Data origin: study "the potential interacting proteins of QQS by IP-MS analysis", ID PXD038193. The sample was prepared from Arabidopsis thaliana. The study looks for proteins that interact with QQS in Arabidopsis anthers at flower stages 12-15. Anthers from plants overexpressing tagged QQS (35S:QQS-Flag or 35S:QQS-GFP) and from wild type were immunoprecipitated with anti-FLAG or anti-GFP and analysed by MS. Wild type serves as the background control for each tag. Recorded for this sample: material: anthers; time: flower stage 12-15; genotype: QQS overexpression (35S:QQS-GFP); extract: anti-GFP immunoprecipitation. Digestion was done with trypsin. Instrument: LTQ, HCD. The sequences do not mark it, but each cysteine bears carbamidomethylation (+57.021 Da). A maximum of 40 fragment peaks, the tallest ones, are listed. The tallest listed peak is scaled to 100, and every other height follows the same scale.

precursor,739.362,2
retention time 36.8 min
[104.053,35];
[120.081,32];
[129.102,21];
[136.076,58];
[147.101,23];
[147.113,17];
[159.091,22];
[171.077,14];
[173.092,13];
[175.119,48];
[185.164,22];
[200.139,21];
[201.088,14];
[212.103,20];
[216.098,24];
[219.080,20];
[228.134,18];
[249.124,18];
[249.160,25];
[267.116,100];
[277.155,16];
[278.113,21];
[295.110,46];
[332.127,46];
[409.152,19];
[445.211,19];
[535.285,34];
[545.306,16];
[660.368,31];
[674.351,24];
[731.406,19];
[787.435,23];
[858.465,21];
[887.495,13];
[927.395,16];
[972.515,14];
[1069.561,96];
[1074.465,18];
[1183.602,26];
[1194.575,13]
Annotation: [(104.053, "imm M"), (136.076, "imm Y"), (175.119, "y1"), (212.103, "int(NP)"), (267.116, "a2"), (278.113, "int(YN)"), (295.110, "b2"), (409.152, "b3"), (535.285, "y9^2"), (545.306, "y4"), (674.351, "y5"), (787.435, "y6"), (858.465, "y7"), (972.515, "y8"), (1069.561, "y9"), (1183.602, "y10")]
Peptide: MYNPNALEQLER (confidence 99%)
Theoretical neutral mass: 1476.7031 Da | Share of listed intensity explained: 55% | Bonds covered: 8 of 11 | Neutral mass: 1476.709 Da | Specificity: one end was not made by the enzyme | Residues whose order the peaks leave open: M1-Y2, Q9-E11